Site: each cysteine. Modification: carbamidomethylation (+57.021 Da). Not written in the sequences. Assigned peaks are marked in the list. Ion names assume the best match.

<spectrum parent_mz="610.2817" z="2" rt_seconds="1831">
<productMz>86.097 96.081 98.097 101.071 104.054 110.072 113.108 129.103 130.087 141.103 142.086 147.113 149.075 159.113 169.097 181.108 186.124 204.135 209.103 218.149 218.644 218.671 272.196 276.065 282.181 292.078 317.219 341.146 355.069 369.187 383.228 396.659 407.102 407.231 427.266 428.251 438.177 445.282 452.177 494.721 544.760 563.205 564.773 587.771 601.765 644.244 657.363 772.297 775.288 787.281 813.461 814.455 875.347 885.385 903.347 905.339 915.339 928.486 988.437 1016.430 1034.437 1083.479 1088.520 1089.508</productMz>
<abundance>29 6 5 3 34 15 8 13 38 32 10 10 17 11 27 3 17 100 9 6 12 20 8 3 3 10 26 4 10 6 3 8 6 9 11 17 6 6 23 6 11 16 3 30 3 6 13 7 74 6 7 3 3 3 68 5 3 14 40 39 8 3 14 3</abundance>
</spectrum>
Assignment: unassigned
Neutral mass: 1218.549 Da

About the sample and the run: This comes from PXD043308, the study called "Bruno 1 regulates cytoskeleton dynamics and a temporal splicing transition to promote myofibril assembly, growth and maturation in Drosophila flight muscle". The origin of the sample is Drosophila melanogaster. Recorded for this sample: material: flight muscle. The peptides come from proteins digested with trypsin. Mass spectrometer: Q Exactive HF. Fragmentation method: HCD.